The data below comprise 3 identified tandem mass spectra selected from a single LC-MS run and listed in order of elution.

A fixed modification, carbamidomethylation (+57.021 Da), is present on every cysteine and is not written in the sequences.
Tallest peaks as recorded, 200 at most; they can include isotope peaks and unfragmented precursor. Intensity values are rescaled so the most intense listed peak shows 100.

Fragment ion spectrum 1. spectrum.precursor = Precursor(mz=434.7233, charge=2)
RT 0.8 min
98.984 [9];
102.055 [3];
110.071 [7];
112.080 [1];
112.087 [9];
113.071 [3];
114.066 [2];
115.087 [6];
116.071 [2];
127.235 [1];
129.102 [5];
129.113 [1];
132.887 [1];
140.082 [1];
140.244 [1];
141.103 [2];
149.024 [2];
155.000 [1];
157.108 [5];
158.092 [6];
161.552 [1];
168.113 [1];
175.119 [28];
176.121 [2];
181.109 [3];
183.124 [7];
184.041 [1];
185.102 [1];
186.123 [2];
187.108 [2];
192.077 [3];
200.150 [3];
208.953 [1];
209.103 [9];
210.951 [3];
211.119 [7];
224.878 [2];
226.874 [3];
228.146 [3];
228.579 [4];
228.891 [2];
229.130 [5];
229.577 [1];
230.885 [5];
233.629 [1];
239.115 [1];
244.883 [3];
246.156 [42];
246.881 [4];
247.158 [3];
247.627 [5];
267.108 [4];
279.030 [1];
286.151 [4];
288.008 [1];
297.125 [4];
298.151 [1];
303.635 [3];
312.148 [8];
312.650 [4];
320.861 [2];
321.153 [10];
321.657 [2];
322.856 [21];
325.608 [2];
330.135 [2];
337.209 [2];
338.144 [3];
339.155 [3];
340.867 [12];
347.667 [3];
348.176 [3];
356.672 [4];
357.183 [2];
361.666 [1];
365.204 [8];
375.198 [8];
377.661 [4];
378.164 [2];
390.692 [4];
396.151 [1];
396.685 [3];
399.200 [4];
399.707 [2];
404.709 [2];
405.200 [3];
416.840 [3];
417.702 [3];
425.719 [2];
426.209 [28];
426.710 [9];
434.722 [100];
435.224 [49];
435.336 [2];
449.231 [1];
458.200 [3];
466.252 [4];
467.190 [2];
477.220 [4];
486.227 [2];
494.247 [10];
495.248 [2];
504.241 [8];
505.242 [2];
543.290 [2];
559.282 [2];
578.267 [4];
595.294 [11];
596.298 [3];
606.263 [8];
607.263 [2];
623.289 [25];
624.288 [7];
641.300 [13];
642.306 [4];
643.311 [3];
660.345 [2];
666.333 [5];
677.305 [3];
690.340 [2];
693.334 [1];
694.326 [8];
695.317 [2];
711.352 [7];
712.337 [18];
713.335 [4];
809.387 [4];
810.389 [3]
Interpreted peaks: 102.055 is imm. E | 110.071 is imm. H | 112.087 is imm. R-NH3 | 129.113 is a1 | 157.108 is y1-H2O | 158.092 is y1-NH3 | 175.119 is y1 | 176.121 is y1 13C | 181.109 is internal AH-CO | 200.150 is a2 | 209.103 is internal AH | 211.119 is b2-NH3 | 228.146 is b2 | 229.130 is y2-NH3 | 239.115 is b4-NH3²⁺ | 246.156 is y2 | 247.158 is y2 13C | 247.627 is b4²⁺ | 267.108 is internal HE | 303.635 is b5-NH3²⁺ | 312.148 is b5²⁺ | 312.650 is b5²⁺ 13C | 321.153 is y5²⁺ | 321.657 is y5²⁺ 13C | 337.209 is a3 | 338.144 is internal AHE | 339.155 is b6-NH3²⁺ | 347.667 is b6²⁺ | 348.176 is b3-NH3 | 356.672 is y6²⁺ | 365.204 is b3 | 375.198 is y3 | 396.151 is internal HEE | 425.719 is precursor-H2O²⁺ | 426.209 is precursor-NH3²⁺ | 426.710 is precursor-NH3²⁺ 13C | 434.722 is precursor²⁺ | 435.224 is precursor²⁺ 13C | 466.252 is a4 | 467.190 is internal AHEE | 477.220 is b4-NH3 | 486.227 is y4-H2O | 494.247 is b4 | 495.248 is b4 13C | 504.241 is y4 | 505.242 is y4 13C | 595.294 is a5 | 596.298 is a5 13C | 606.263 is b5-NH3 | 607.263 is b5-NH3 13C | 623.289 is b5 | 624.288 is b5 13C | 641.300 is y5 | 642.306 is y5 13C | 643.311 is y5 13C2 | 666.333 is a6 | 677.305 is b6-NH3 | 694.326 is b6 | 712.337 is y6 | 713.335 is y6 13C
Possible sequences:
  RAHEEAR	very strong
Measured neutral mass: 867.432 Da

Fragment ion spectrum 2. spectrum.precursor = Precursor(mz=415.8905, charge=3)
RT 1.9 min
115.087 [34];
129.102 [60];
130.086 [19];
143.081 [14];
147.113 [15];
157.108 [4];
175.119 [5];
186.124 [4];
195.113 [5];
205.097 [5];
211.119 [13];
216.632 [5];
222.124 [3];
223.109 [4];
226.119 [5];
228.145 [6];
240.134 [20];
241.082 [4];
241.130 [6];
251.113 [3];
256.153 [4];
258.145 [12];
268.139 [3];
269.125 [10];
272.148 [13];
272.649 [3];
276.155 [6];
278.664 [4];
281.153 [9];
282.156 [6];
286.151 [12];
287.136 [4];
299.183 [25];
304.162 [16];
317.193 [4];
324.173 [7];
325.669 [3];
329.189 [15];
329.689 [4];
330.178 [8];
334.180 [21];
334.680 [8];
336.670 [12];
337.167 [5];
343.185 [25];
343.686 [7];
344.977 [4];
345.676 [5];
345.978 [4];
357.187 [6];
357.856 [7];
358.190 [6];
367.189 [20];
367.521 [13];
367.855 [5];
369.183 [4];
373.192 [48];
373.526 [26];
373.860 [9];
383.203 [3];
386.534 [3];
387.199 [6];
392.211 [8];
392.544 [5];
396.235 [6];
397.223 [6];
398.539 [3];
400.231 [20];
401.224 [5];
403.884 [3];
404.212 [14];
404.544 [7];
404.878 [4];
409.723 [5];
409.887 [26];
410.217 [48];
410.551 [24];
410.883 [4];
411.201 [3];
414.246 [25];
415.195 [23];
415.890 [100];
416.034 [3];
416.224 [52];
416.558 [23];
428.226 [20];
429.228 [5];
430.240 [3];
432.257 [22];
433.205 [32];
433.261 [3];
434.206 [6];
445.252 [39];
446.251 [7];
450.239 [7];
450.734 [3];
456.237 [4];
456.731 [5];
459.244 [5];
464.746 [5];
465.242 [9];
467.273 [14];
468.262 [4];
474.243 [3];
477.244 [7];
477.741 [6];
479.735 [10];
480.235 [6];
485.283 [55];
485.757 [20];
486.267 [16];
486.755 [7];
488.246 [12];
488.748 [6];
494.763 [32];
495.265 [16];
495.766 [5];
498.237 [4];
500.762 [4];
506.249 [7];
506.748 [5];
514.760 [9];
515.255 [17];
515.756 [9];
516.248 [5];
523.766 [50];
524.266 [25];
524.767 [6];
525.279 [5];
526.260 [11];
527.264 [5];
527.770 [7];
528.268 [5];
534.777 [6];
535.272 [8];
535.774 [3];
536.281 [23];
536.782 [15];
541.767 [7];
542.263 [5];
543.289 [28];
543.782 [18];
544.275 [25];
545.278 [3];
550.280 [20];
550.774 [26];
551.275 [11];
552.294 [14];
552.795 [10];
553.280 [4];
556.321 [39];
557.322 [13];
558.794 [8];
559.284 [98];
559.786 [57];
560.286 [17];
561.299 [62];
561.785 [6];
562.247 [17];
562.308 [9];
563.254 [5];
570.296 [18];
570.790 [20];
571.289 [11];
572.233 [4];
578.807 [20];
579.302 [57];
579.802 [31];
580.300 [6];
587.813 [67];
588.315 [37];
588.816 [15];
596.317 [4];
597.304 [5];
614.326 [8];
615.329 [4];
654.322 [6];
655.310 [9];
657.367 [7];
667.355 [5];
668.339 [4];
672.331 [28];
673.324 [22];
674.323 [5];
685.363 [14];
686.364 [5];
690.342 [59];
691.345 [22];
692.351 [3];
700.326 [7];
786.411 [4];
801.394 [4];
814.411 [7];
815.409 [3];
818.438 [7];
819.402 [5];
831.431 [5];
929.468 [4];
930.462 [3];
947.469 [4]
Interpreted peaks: 115.087 is a2 | 129.102 is y1-H2O | 130.086 is y1-NH3 | 143.081 is b2 | 147.113 is y1 | 216.632 is y3²⁺ | 228.145 is internal AR | 258.145 is y2-H2O | 268.139 is internal RE-H2O | 272.148 is y4-H2O²⁺ | 272.649 is y4-H2O²⁺ 13C | 276.155 is y2 | 278.664 is b5²⁺ | 281.153 is y4²⁺ | 286.151 is internal RE | 299.183 is b3 | 334.180 is b6-H2O²⁺ | 334.680 is b6-H2O²⁺ 13C | 336.670 is y5-H2O²⁺ | 343.185 is b6²⁺ | 343.686 is b6²⁺ 13C | 345.676 is y5²⁺ | 357.187 is internal ARE | 392.211 is y9³⁺ | 392.544 is y9³⁺ 13C | 400.231 is a4 | 409.723 is y6²⁺ | 409.887 is precursor-H2O³⁺ | 410.217 is precursor-NH3³⁺ | 410.551 is precursor-NH3³⁺ 13C | 410.883 is precursor-NH3³⁺ 13C2 | 411.201 is b4-NH3 | 414.246 is y3-H2O | 415.195 is internal EER | 415.890 is precursor³⁺ | 416.224 is precursor³⁺ 13C | 416.558 is precursor³⁺ 13C2 | 428.226 is b4 | 429.228 is b4 13C | 432.257 is y3 | 433.261 is y3 13C | 465.242 is y7-H2O²⁺ | 474.243 is y7²⁺ | 477.244 is b8-NH3²⁺ | 477.741 is b8-NH3²⁺ 13C | 485.283 is internal AREK | 485.757 is b8²⁺ | 541.767 is b9-NH3²⁺ | 542.263 is b9-NH3²⁺ 13C | 543.289 is y4-H2O | 543.782 is y8-NH3²⁺ | 544.275 is y4-NH3 | 545.278 is y4-NH3 13C | 550.280 is b9²⁺ | 552.294 is y8²⁺ | 552.795 is y8²⁺ 13C | 556.321 is b5 | 557.322 is b5 13C | 561.299 is y4 | 578.807 is y9-H2O²⁺ | 579.302 is y9-NH3²⁺ | 579.802 is y9-NH3²⁺ 13C | 580.300 is y9-NH3²⁺ 13C2 | 587.813 is y9²⁺ | 588.315 is y9²⁺ 13C | 588.816 is y9²⁺ 13C2 | 657.367 is a6 | 667.355 is b6-H2O | 668.339 is b6-NH3 | 672.331 is y5-H2O | 685.363 is b6 | 686.364 is b6 13C | 690.342 is y5 | 691.345 is y5 13C | 692.351 is y5 13C2 | 786.411 is a7 | 814.411 is b7 | 815.409 is b7 13C | 818.438 is y6 | 929.468 is y7-H2O
Possible sequences:
  AAREKEEREK	very strong
Measured neutral mass: 1244.650 Da

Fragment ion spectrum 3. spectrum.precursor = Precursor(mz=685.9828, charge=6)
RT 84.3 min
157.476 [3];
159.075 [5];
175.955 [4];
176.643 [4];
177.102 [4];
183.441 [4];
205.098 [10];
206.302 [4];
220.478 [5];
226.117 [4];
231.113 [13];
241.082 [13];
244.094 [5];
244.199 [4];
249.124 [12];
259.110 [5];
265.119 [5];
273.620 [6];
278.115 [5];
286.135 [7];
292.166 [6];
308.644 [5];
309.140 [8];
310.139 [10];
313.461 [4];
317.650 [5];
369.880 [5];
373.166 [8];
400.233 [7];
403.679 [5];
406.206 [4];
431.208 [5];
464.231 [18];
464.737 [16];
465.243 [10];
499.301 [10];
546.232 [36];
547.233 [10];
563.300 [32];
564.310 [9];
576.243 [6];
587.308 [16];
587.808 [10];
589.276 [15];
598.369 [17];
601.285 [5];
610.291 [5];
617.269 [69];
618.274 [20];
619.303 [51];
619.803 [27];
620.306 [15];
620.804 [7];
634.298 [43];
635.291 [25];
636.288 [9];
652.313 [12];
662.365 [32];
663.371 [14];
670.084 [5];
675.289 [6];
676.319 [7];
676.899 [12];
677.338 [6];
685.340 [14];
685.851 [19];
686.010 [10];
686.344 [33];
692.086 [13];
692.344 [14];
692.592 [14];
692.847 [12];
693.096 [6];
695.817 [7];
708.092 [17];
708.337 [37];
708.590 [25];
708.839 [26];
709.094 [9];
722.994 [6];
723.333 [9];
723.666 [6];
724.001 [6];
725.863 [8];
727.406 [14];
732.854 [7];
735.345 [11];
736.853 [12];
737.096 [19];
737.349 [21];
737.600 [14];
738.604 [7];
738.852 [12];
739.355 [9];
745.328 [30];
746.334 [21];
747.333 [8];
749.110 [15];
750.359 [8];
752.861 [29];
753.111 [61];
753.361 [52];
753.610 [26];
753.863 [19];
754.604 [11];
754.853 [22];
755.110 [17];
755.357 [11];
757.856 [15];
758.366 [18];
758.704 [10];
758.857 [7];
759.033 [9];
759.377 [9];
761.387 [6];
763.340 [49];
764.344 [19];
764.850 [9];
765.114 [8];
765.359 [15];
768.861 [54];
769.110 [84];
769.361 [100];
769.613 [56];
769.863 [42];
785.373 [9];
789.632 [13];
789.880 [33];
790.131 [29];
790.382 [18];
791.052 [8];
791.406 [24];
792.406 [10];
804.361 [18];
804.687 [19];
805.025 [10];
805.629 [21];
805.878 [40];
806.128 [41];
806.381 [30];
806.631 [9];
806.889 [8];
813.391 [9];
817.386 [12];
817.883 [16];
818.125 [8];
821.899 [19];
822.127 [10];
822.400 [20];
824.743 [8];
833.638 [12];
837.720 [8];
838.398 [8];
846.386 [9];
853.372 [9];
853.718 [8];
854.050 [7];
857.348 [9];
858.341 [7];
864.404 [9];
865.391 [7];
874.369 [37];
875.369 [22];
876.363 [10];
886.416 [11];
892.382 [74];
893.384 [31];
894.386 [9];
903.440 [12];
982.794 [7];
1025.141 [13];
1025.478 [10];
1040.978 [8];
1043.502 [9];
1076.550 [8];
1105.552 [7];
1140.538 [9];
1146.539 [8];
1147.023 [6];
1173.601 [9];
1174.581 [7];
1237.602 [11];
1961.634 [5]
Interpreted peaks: 244.094 is internal GAD | 265.119 is a2 | 273.620 is b4-H2O²⁺ | 309.140 is b5-H2O²⁺ | 310.139 is internal PPD | 373.166 is b6-H2O²⁺ | 400.233 is y4-CH4SO | 431.208 is b3-H2O | 464.231 is y4 | 499.301 is y5-CH4SO | 546.232 is b4-H2O | 547.233 is b4-H2O 13C | 563.300 is y5 | 576.243 is internal PPDHE | 587.308 is y11-CH4SO²⁺ | 587.808 is y11-CH4SO²⁺ 13C | 598.369 is y6-CH4SO | 610.291 is y11-H2O²⁺ | 617.269 is b5-H2O | 618.274 is b5-H2O 13C | 619.303 is y11²⁺ | 619.803 is y11²⁺ 13C | 620.306 is y11²⁺ 13C2 | 620.804 is y11²⁺ 13C3 | 635.291 is b5 | 636.288 is b5 13C | 662.365 is y6 | 663.371 is y6 13C | 676.319 is y12²⁺ | 722.994 is y18³⁺ | 723.333 is y18³⁺ 13C | 723.666 is y18³⁺ 13C2 | 724.001 is y18³⁺ 13C3 | 725.863 is y13-CH4SO²⁺ | 735.345 is a6 | 745.328 is b6-H2O | 746.334 is b6-H2O 13C | 747.333 is b6-H2O 13C2 | 757.856 is y13²⁺ | 763.340 is b6 | 764.344 is b6 13C | 769.361 is b13²⁺ | 769.863 is b13²⁺ 13C | 791.406 is y7 | 792.406 is y7 13C | 813.391 is y14-NH3²⁺ | 817.386 is b14-NH3²⁺ | 817.883 is b14-NH3²⁺ 13C | 821.899 is y14²⁺ | 822.400 is y14²⁺ 13C | 874.369 is b7-H2O | 875.369 is b7-H2O 13C | 892.382 is b7 | 893.384 is b7 13C | 894.386 is b7 13C2 | 903.440 is y15²⁺ | 1043.502 is y9 | 1076.550 is y10-CH4SO | 1140.538 is y10 | 1173.601 is y11-CH4SO | 1237.602 is y11
Possible sequences:
  EYRDAQEFGADVRLM[Oxidation]FSNCYKYNPPDHEVVAM[Oxidation]AR	strong
Measured neutral mass: 4109.853 Da

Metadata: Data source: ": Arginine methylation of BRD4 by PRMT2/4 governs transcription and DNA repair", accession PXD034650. Sample species: Homo sapiens. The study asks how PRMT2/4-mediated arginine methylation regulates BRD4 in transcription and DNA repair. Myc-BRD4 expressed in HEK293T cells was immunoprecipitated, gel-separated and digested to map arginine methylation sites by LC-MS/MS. Myc-BRD4 immunoprecipitated from transfected HEK293T, SDS-PAGE band excised, in-gel trypsin digestion; nanoLC C18 (50 cm) 180 min gradient on Orbitrap Fusion Lumos, DDA with alternating HCD/ETD. Recorded for this sample: strain: HEK293T; material: Myc-BRD4 immunoprecipitate gel band; genotype: overexpression of Myc-BRD4. The peptides result from digestion with trypsin. These are HCD spectra acquired on Orbitrap Fusion Lumos.